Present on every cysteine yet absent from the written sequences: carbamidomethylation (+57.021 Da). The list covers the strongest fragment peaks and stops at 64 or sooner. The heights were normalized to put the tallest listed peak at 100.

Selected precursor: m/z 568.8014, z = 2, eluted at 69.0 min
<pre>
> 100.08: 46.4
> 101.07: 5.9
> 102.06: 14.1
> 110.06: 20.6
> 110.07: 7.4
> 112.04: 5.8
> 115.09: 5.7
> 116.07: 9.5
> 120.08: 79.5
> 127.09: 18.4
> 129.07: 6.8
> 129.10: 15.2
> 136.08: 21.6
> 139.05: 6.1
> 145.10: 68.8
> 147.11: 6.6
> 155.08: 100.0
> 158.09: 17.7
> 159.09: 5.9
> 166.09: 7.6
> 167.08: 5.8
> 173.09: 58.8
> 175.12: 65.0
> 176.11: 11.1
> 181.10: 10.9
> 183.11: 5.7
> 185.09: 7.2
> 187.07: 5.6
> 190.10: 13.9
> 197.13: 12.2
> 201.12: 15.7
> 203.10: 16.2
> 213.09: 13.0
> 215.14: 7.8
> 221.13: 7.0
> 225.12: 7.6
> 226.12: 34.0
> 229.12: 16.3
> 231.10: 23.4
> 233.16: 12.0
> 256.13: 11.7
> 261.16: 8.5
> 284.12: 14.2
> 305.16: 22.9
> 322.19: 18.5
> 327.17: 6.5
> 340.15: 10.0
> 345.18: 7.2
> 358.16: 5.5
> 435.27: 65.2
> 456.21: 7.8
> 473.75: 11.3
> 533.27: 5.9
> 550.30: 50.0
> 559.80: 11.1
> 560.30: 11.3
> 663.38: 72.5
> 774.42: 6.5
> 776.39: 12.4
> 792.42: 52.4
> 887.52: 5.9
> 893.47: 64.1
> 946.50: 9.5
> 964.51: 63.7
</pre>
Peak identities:
- imm. E, 102.06
- imm. F, 120.08
- a_2+, 145.10
- b_2-H2O+, 155.08
- y_1-NH3+, 158.09
- b_2+, 173.09
- y_1+, 175.12
- int ID-CO, 201.12
- int TE-CO, 203.10
- int TE-H2O, 213.09
- b_3-H2O+, 226.12
- int ID, 229.12
- int TE, 231.10
- int LF-CO, 233.16
- int LF, 261.16
- y_2-NH3+, 305.16
- y_2+, 322.19
- b_4-H2O+, 327.17
- int EID-H2O, 340.15
- b_4+, 345.18
- int EID, 358.16
- y_3+, 435.27
- b_5-H2O+, 456.21
- y_8-H2O++, 473.75
- y_4-NH3+, 533.27
- y_4+, 550.30
- precursor-H2O++, 559.80
- precursor-H2O++ isotope, 560.30
- y_5+, 663.38
- y_6-H2O+, 774.42
- y_6+, 792.42
- y_7+, 893.47
- y_8-H2O+, 946.50
- y_8+, 964.51
Candidate sequences: {"ATATEIDLFR": "high"}
Modifications: none | Matched intensity: 76%

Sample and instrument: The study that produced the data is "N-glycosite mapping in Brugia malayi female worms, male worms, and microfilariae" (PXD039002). The sample material stems from Brugia malayi. The enzyme used for digestion was trypsin. The spectra come from Q Exactive, and fragmentation was by HCD.